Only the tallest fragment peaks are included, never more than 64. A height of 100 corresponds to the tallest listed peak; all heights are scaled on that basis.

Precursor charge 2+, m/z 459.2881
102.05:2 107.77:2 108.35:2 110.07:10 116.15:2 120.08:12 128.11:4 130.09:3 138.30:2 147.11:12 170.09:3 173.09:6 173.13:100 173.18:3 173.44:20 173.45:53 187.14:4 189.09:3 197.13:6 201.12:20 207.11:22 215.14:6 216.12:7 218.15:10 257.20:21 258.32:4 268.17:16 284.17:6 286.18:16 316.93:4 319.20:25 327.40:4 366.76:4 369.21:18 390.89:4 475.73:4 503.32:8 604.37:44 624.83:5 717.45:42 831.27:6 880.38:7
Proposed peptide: SIITALTAK
Conf.: 0.99
Alternative assignments: -
Error: +2.5 ppm
Matched intensity: 58%
Backbone bonds with an ion: 6 of 8
Protein match: Forkhead box protein M1 (FOXM1, Q08050)
Protein's organism: Homo sapiens
Measured neutral mass: 916.562 Da
Order not fixed by the main ion series: S1-I2, A5-L6
What each peak is: 173.13 a2, 604.37 y6, 717.45 y7, 319.20 y3, 201.12 b2, 286.18 int(ITA), 268.17 int(ITA-H2O), 147.11 y1, 218.15 y2, 503.32 y5, 173.09 int(TA), 197.13 int(IT-H2O), 215.14 int(IT), 187.14 int(IT-CO), 130.09 y1-NH3

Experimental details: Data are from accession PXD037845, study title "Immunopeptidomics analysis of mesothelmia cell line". The specimen is from Homo sapiens. No protease was added before measurement. Data acquired on Orbitrap Fusion.